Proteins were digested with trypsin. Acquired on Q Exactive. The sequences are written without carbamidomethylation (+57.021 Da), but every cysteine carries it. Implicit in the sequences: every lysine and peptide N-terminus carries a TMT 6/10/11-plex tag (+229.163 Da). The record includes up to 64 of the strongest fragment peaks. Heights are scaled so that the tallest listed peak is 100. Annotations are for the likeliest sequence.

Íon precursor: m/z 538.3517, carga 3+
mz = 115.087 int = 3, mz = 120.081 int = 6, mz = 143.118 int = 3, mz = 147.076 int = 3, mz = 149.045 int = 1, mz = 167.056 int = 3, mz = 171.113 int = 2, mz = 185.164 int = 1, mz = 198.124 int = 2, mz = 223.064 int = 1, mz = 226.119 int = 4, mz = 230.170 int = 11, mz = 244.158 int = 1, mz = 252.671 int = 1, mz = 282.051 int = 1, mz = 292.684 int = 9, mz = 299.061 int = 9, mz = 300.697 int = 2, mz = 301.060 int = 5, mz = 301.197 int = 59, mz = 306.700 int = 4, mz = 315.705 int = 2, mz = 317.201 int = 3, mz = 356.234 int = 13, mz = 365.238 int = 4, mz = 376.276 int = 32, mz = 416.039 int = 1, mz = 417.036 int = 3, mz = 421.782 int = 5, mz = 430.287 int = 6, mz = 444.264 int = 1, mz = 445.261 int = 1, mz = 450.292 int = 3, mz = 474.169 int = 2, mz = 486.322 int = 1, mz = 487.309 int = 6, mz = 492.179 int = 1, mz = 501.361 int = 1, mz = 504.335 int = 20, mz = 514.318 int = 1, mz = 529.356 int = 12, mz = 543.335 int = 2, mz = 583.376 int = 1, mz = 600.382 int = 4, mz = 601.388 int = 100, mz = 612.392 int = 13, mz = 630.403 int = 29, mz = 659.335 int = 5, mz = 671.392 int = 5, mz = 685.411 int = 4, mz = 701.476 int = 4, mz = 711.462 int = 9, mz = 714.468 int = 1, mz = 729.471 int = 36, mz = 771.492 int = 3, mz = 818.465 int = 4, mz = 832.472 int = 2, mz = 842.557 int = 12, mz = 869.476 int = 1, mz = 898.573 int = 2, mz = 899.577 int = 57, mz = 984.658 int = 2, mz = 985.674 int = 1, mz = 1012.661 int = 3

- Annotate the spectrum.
  y1 +K at 376.28, y2 +Q at 504.34, y2²⁺ at 252.67, y3 +P at 601.39, y3²⁺ at 301.20, y4 +I at 714.47, y5 +G at 771.49, b1 +S at 317.20, b2 +L at 430.29, b3 +V at 529.36, b4 +T at 630.40, b5 +V at 729.47, b6 +L at 842.56, b7 +G at 899.58, b8 +I at 1012.66, y2-H2O at 486.32, y2-NH3 at 487.31, y2-NH3²⁺ at 244.16, y3-NH3²⁺ at 292.68, y9-H2O²⁺ at 583.38, b4-H2O at 612.39, b5-H2O at 711.46, a3 at 501.36, a5 at 701.48, int LG-CO at 143.12, int LG at 171.11, int PQ-CO at 198.12, int PQ at 226.12, whole tag at 230.17

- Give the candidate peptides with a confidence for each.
  1) SLVTVLGIPQK, 99%

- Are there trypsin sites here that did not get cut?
  The peptide contains none.